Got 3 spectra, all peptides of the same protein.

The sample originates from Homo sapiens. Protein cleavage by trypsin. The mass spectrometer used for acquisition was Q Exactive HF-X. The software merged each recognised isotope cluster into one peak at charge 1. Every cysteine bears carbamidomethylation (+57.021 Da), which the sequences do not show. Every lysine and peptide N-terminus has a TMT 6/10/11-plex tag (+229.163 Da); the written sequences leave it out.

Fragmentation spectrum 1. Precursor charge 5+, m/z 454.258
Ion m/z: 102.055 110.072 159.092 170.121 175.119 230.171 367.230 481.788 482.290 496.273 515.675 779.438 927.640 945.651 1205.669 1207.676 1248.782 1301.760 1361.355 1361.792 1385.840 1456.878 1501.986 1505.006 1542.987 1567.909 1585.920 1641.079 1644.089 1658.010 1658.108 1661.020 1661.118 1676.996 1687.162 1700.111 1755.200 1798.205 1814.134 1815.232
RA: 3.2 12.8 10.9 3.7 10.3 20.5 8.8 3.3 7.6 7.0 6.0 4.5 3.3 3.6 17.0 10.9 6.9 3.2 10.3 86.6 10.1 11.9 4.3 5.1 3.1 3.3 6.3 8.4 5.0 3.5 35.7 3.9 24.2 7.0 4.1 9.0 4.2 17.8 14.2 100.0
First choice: HEWEAHNKKASSR (confidence 99%)
Marked peaks:
y1	175.12
y7	1248.78
y8	1385.84
y9	1456.88
y10	1585.92
b1	367.23
b2	496.27
y10-18	1567.91
imm. E	102.06
imm. H	110.07
imm. W	159.09
cleaved tag	230.17

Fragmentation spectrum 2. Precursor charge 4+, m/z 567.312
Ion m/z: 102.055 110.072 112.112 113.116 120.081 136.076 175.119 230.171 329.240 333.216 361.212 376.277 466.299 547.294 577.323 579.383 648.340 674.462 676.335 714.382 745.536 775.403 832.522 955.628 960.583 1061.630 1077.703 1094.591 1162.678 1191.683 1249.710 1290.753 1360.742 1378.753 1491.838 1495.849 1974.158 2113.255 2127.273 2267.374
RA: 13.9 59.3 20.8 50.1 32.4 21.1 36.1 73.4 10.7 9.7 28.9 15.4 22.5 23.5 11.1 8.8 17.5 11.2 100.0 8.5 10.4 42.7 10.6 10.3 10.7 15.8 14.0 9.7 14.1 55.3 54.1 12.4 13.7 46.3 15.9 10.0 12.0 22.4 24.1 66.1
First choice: MWEVLESTTQTKAQR (confidence 99%)
Marked peaks:
y1	175.12
y5	832.52
y6	960.58
y7	1061.63
y8	1162.68
y9	1249.71
y10	1378.75
y11	1491.84
b1	361.21
b2	547.29
b3	676.34
b4	775.40
y10-18	1360.74
a1	333.22
a3	648.34
imm. E	102.06
cleaved tag	230.17

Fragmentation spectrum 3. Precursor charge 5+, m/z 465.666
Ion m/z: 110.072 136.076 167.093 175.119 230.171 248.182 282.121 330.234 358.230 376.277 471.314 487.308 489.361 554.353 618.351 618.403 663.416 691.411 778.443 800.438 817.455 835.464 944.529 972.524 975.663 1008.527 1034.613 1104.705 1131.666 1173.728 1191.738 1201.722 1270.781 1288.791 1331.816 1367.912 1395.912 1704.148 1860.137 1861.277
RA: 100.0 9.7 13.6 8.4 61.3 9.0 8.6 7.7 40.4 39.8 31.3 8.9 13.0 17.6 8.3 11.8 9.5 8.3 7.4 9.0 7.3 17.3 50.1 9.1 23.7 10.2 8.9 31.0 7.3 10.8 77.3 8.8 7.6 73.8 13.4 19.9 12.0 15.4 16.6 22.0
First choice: QLM(ox)HSGHPSEKEIK (confidence 99%)
Marked peaks:
y1	376.28
y2	489.36
y3	618.40
y4	975.66
y5	1104.71
y6	1191.74
y7	1288.79
b1	358.23
b2	471.31
b3	618.35
y6-18	1173.73
y7-18	1270.78
b3-64	554.35
b4-64	691.41
b5-64	778.44
b6-64	835.46
b7-64	972.52
a1	330.23
HSG internal	282.12
EK internal	487.31
PSEKE internal	800.44
imm. H	110.07
cleaved tag	230.17

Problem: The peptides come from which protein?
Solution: Spectrin beta chain, non-erythrocytic 1 (SPTBN1, Q01082).